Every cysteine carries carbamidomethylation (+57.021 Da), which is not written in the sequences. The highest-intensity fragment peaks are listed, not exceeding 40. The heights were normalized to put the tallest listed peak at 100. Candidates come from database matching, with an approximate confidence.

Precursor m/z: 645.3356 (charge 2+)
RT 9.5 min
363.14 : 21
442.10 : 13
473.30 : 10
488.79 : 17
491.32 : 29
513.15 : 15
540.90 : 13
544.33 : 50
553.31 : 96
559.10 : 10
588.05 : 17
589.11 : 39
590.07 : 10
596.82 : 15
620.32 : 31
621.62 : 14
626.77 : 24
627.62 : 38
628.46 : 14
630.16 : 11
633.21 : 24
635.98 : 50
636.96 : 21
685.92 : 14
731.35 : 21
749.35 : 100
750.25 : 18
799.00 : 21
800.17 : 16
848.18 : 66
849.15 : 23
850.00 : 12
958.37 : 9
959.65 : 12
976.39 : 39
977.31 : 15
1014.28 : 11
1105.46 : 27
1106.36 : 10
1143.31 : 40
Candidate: LAEQVEEKSEK 0.99
Theoretical neutral mass: 1288.6511 Da; Precursor error: +4.3 ppm; Share of listed intensity explained: 65%; Protein: DNA helicase-2/ATP-dependent DNA helicase PcrA (C8U37_11446, A0A2T5IHK1); Position in protein: 26-36; Residues the ladder does not order: none
Labelled peaks: 363.14 is y3; 491.32 is y4; 620.32 is y5; 749.35 is y6; 848.18 is y7; 976.39 is y8; 488.79 is y8++; 1105.46 is y9; 553.31 is y9++; 589.11 is y10++; 442.10 is b4; 1014.28 is b9; 1143.31 is b10; 731.35 is y6-H2O; 958.37 is y8-H2O; 635.98 is prec-H2O++; 750.25 is y6 13C; 849.15 is y7 13C; 977.31 is y8 13C; 1106.36 is y9 13C

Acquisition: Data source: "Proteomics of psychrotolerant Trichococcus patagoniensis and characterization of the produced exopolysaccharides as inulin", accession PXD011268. The sample comes from Trichococcus patagoniensis. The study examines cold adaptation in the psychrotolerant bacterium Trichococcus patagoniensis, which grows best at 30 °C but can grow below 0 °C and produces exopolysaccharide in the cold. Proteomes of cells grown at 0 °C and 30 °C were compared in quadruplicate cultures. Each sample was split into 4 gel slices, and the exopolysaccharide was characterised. Conditions of this sample: strain: DSM 18806T; material: cells; treatment: growth at 0 °C; extract: French press lysate, in-gel tryptic digest; fraction: gel slice a. The proteins had been digested by trypsin. Instrument and fragmentation method: LTQ Orbitrap, CID. Fragment m/z values are accurate only to about 0.5.